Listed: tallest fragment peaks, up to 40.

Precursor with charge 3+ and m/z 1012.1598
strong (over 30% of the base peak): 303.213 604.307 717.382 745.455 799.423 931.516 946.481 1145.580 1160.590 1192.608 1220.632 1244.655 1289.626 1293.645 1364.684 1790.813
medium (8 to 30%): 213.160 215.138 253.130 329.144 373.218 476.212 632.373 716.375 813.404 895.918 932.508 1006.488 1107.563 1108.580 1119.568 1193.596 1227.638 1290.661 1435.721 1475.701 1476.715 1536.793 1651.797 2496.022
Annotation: 303.21 [y2] | 632.37 [y5] | 745.46 [y6] | 931.52 [y8] | 1160.59 [y11] | 1289.63 [y12] | 1475.70 [y14] | 1790.81 [y17] | 895.92 [y17++] | 799.42 [b7] | 946.48 [b8] | 1145.58 [b10] | 1244.66 [b11] | 1227.64 [b11-NH3] | 1006.49 [p-NH3+++] | 1476.72 [y14 isotope]
Ranked matches:
1) KEELGELFAQVPSMGEEGGDADLSIEKR: 90%
Formula: C129H208N34O48S; Precursor mass error: -0.8 ppm; Share of listed intensity explained: 53%; From protein: Spectrin beta chain, erythrocytic (SPTB, P11277); Species: Homo sapiens; Precursor neutral mass: 3033.458 Da

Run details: The sample was taken from Homo sapiens. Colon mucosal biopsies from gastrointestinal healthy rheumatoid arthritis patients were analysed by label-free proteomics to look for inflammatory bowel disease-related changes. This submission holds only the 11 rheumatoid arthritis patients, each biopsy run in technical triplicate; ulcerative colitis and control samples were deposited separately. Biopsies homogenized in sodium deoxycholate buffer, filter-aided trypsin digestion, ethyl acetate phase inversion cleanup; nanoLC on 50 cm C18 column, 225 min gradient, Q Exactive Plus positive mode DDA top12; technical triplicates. Protease: trypsin. The spectra were recorded with HCD fragmentation.